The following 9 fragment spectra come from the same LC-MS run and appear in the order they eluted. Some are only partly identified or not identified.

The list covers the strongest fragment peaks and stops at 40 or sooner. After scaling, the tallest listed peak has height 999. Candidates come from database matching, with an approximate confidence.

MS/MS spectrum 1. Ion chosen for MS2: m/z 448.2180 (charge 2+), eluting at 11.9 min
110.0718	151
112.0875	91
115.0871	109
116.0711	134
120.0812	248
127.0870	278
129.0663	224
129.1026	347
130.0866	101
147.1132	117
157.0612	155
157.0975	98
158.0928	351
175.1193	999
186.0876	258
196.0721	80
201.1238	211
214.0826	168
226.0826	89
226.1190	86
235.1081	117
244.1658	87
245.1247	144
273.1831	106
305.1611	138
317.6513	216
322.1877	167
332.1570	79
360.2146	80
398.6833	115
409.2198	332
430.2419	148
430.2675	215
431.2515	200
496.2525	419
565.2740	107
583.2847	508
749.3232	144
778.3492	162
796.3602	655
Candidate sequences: {"VGSS(-h2o)SSSFR": "low", "VGS(-h2o)SSSSFR": "very low", "VGSSS(-h2o)SSFR": "very low"}
Protein: Keratin, type II cytoskeletal 8 (Krt8, P11679)
Organism: Mus musculus
Fragment ions (top candidate): 112.0875 = imm. R-NH3, 120.0812 = imm. F, 129.0663 = internal-SS(-h2o)-CO, 129.1026 = a2, 157.0612 = internal-SS(-h2o), 157.0975 = b2, 158.0928 = y1-NH3, 175.1193 = y1, 196.0721 = internal-GSS(-h2o)-H2O, 214.0826 = internal-GSS(-h2o), 226.1190 = b3-H2O, 235.1081 = internal-SF, 305.1611 = y2-NH3, 317.6513 = y6-H2O^2+, 322.1877 = y2, 398.6833 = y8^2+, 409.2198 = y3, 496.2525 = y4, 565.2740 = y5-H2O, 583.2847 = y5, 778.3492 = y8-H2O, 796.3602 = y8

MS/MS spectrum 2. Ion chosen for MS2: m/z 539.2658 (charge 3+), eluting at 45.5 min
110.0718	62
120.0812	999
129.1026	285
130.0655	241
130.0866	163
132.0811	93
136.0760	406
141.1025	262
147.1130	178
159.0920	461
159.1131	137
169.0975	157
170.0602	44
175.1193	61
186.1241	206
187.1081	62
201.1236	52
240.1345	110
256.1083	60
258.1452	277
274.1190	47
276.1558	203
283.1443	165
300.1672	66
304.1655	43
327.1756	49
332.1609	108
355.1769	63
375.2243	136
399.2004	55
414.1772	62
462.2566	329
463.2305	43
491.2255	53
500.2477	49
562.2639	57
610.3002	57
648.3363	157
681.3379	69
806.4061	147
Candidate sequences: {"FYK(cam)NAEGTWSVEK": "very low", "(cam)-FYKNAEGTWSVEK": "very low"}
Fragment ions (top candidate): 120.0812 = imm. F, 129.1026 = y1-H2O, 130.0866 = y1-NH3, 136.0760 = imm. Y, 147.1130 = y1, 159.0920 = imm. W, 159.1131 = internal-SV-CO, 169.0975 = internal-SV-H2O, 187.1081 = internal-SV, 256.1083 = internal-WS-H2O, 258.1452 = y2-H2O, 274.1190 = internal-WS, 276.1558 = y2, 283.1443 = a2, 300.1672 = internal-K(cam)N, 375.2243 = y3, 462.2566 = y4, 463.2305 = internal-YK(cam)N, 500.2477 = internal-K(cam)NAE, 610.3002 = b4, 648.3363 = y5, 681.3379 = b5, 806.4061 = y7

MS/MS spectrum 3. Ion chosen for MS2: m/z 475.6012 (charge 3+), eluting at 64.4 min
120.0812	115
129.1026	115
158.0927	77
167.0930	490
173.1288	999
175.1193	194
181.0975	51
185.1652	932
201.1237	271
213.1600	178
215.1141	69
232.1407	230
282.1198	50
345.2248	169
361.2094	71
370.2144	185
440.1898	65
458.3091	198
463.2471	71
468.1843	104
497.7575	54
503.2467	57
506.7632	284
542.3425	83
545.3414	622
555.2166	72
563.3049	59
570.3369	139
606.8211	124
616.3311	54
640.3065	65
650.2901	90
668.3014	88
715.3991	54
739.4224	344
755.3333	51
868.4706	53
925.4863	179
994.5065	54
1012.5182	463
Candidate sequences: {"VISLSGEH(cam)SIIGR": "fairly high"}
Modifications: carbamidomethylation on H8
Formula: C61H105N19O20
Matched intensity: 79%
Bond coverage: 11 of 12
Protein: Superoxide dismutase [Cu-Zn] (Sod1, P08228)
Organism: Mus musculus
Order not fixed by the main ion series: V1-I2
Fragment ions: 158.0927 = y1-NH3, 173.1288 = internal-IS-CO, 175.1193 = y1, 185.1652 = a2, 201.1237 = internal-IS, 213.1600 = b2, 215.1141 = y2-NH3, 232.1407 = y2, 282.1198 = internal-H(cam)S, 345.2248 = y3, 361.2094 = y6-H2O^2+, 370.2144 = y6^2+, 458.3091 = y4, 463.2471 = y8^2+, 468.1843 = internal-SGEH(cam), 497.7575 = y9-H2O^2+, 506.7632 = y9^2+, 545.3414 = y5, 563.3049 = y10^2+, 606.8211 = y11^2+, 739.4224 = y6, 868.4706 = y7, 925.4863 = y8, 994.5065 = y9-H2O, 1012.5182 = y9

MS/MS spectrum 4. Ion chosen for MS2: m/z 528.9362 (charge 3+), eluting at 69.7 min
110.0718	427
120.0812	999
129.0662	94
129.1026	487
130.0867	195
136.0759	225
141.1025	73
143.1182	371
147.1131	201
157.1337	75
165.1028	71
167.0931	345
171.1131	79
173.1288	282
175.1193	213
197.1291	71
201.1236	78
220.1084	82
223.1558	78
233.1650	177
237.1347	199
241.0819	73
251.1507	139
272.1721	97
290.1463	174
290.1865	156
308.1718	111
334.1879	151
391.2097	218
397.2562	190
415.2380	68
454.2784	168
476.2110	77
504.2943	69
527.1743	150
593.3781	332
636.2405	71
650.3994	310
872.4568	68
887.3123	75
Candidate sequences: {"(cam)-LFQEDNGMPVHLK": "very low"}
Fragment ions: 110.0718 = imm. H, 120.0812 = imm. F, 129.1026 = y1-H2O, 130.0867 = y1-NH3, 143.1182 = a1, 147.1131 = y1, 171.1131 = b1, 290.1865 = a2, 334.1879 = internal-PVH, 397.2562 = y3, 593.3781 = y5

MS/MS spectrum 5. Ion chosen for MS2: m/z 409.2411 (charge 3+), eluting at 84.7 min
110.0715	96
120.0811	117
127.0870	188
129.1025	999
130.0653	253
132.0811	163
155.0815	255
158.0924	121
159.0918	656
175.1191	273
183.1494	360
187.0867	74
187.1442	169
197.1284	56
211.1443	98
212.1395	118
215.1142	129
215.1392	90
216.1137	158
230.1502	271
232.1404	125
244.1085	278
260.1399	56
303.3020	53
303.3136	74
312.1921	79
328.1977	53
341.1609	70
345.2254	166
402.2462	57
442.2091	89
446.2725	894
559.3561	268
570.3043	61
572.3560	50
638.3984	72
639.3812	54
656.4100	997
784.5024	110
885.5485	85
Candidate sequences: {"PGWTKPITIGR": "high"}
Modifications: none
Formula: C57H92N16O14
Matched intensity: 76%
Bond coverage: 9 of 10
Protein: Isocitrate dehydrogenase [NADP], mitochondrial (Idh2, P54071)
Organism: Mus musculus
Specificity: one end was not made by the enzyme
Order not fixed by the main ion series: P1-G2
Fragment ions: 127.0870 = a2, 155.0815 = b2, 158.0924 = y1-NH3, 159.0918 = imm. W, 175.1191 = y1, 183.1494 = internal-PI-CO, 187.1442 = internal-IT-CO, 197.1284 = internal-IT-H2O, 211.1443 = internal-PI, 212.1395 = internal-TK-H2O, 215.1142 = y2-NH3, 215.1392 = internal-IT, 216.1137 = internal-GW-CO, 230.1502 = internal-TK, 232.1404 = y2, 244.1085 = internal-GW, 312.1921 = internal-PIT, 328.1977 = y3-NH3, 341.1609 = b3, 345.2254 = y3, 442.2091 = b4, 446.2725 = y4, 559.3561 = y5, 570.3043 = b5, 638.3984 = y6-H2O, 639.3812 = y6-NH3, 656.4100 = y6, 784.5024 = y7, 885.5485 = y8

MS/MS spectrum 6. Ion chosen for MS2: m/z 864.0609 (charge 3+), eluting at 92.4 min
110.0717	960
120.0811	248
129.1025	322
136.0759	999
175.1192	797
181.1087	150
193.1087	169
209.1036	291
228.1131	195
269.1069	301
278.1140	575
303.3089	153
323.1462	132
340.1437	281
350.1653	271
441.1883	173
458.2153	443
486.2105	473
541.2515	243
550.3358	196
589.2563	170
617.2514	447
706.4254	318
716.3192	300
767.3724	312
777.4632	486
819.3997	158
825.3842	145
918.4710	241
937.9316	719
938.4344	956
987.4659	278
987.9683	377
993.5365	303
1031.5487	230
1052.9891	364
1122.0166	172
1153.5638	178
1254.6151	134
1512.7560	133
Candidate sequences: {"YNAHMVPEDGSLTC(cam)SEAGVYVLR with a sodium ion in place of a proton (+21.982 Da); the site is not settled": "fairly high"}
Protein: SEC14-like 3 (S. cerevisiae) (Sec14l3, Q5SQ27)
Organism: Mus musculus
Fragment ions: 110.0717 = imm. H, 136.0759 = imm. Y, 175.1192 = y1, 181.1087 = internal-AH-CO, 209.1036 = internal-AH, 269.1069 = internal-HM, 278.1140 = b2, 323.1462 = internal-NAH, 340.1437 = internal-AHM, 458.2153 = a4, 486.2105 = b4, 550.3358 = y4, 589.2563 = a5, 617.2514 = b5, 706.4254 = y6, 716.3192 = b6, 777.4632 = y7, 937.9316 = y17^2+, 938.4344 = y17^2+ M+1, 987.4659 = y18^2+, 987.9683 = y18^2+ M+1, 993.5365 = y9, 1052.9891 = y19^2+, 1153.5638 = y10, 1254.6151 = y11

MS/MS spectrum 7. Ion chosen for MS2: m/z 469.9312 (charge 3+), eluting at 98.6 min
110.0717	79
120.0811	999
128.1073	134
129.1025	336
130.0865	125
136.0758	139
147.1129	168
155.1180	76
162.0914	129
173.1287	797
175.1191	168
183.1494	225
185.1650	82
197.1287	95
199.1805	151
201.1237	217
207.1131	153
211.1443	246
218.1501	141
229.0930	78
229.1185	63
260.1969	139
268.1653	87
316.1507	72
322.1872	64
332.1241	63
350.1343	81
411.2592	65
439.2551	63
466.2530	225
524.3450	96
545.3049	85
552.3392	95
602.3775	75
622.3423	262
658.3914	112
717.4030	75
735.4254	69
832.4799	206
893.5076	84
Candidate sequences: {"FSDLIPIGVPH(cam)R": "medium"}
Fragment ions: 110.0717 = imm. H, 120.0811 = imm. F, 175.1191 = y1, 207.1131 = a2, 268.1653 = internal-PIG, 316.1507 = internal-SDL, 332.1241 = b3-H2O, 350.1343 = b3, 439.2551 = internal-DLIP, 466.2530 = y3, 622.3423 = y5, 735.4254 = y6, 832.4799 = y7

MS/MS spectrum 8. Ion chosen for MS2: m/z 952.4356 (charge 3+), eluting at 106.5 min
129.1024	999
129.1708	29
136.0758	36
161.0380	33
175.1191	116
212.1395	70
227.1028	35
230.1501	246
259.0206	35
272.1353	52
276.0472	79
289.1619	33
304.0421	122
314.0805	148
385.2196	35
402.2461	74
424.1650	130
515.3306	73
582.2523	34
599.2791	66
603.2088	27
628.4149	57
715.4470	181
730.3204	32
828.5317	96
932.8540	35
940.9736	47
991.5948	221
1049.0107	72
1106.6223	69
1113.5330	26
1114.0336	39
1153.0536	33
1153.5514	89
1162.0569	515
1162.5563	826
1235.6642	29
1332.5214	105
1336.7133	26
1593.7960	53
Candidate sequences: no confident match

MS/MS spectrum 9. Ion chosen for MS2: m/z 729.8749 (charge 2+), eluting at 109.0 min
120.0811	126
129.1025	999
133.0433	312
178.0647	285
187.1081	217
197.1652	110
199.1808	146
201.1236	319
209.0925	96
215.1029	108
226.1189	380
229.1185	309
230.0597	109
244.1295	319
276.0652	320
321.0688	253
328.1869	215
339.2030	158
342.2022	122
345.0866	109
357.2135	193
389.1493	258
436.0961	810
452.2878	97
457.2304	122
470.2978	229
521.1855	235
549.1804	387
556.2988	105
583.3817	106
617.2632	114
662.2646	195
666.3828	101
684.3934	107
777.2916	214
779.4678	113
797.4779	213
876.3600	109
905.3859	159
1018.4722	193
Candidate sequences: no peptide assigned

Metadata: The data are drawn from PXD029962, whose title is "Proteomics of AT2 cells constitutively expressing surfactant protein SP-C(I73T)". Sample species: Mus musculus. Experimental condition: strain: C57BL/6J; material: isolated lung alveolar type 2 cells; genotype: wild type (WT/CreERT). The protease used was trypsin. Fragmentation by HCD; spectra measured on Q Exactive HF.